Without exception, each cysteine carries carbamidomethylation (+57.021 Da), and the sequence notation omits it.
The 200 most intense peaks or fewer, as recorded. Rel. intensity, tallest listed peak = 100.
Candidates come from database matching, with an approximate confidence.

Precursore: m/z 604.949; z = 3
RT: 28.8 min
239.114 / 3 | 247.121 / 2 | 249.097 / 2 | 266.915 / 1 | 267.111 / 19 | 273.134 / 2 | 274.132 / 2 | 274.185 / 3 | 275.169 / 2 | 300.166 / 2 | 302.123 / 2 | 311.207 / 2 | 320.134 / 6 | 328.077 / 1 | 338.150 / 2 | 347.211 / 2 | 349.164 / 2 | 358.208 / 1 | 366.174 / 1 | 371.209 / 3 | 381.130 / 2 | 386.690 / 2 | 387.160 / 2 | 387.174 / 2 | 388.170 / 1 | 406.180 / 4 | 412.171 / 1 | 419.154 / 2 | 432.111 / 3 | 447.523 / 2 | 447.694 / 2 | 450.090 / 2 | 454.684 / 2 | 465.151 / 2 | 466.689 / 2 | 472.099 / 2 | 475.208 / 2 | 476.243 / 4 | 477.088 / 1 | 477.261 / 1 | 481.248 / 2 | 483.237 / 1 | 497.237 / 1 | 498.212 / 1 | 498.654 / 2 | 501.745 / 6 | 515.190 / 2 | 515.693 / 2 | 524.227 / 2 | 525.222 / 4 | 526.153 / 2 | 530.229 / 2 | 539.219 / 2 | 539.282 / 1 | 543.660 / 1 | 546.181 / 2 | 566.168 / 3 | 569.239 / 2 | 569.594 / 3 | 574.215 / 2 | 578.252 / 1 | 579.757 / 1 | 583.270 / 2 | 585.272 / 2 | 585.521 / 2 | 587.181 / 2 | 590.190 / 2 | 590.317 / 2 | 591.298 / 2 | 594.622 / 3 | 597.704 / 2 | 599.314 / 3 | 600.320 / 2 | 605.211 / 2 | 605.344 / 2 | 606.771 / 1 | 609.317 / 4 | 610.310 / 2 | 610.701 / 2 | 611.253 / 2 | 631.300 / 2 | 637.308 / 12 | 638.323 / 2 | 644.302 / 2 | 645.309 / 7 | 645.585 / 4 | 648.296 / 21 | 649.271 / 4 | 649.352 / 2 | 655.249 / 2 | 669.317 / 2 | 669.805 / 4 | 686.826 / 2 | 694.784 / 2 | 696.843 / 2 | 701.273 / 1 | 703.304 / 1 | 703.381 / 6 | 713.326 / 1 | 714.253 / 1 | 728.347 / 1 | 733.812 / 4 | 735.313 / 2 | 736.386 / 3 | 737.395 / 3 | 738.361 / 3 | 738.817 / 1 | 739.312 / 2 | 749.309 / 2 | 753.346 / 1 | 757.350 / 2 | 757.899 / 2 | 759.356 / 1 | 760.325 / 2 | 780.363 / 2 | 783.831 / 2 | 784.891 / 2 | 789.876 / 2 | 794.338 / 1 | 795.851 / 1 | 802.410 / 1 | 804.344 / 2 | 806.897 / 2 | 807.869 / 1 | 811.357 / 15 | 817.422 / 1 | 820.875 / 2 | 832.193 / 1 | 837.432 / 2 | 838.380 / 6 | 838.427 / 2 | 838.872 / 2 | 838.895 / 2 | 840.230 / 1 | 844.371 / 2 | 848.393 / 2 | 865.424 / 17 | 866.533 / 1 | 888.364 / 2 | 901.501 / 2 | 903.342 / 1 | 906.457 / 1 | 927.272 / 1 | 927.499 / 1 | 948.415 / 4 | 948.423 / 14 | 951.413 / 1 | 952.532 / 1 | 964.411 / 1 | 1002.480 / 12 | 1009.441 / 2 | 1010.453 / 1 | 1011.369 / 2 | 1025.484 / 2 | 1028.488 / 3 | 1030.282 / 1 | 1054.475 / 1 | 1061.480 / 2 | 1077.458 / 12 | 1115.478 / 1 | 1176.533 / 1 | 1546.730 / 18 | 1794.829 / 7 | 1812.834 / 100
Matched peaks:
m/z 239.114: a2
m/z 249.097: b2-H2O
m/z 267.111: b2
m/z 320.134: b3-H2O
m/z 338.150: b3
m/z 366.174: int(VEH)
m/z 371.209: int(AWL)
m/z 406.180: y7^2+
m/z 476.243: y4
m/z 501.745: b8^2+
m/z 524.227: b4
m/z 530.229: y9-H2O^2+
m/z 579.757: y10-H2O^2+
m/z 583.270: b9^2+
m/z 609.317: a5
m/z 637.308: b5
m/z 645.309: y11^2+
m/z 648.296: y6
m/z 733.812: b12^2+
m/z 736.386: b6
m/z 737.395: b6 M+1
m/z 738.361: y12^2+
m/z 760.325: b13-H2O^2+
m/z 794.338: y7-NH3
m/z 811.357: y7
m/z 838.380: y14^2+
m/z 865.424: b7
m/z 948.415: y8
m/z 1002.480: b8
m/z 1077.458: y9
m/z 1176.533: y10
m/z 1546.730: y13
m/z 1812.834: p
Top hit: HEAWLVEHYGDEATR
How sure: 99%
Calculated mass: 1811.8227 Da | Share of listed intensity explained: 54% | Cleavages seen: 11 of 14 | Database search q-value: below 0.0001 | Protein: HTH-type transcriptional regulator SkgA (skgA, B8H172) | Protein's organism: Caulobacter vibrioides | Measured neutral mass: 1811.825 Da | Order not fixed by the main ion series: G10-D11, A13-R15

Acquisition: The sample was sourced from Caulobacter vibrioides NA1000. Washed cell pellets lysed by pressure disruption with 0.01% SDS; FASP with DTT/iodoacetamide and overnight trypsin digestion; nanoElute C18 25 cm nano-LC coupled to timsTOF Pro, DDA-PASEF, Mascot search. Proteins were digested with trypsin. The instrument was timsTOF Pro.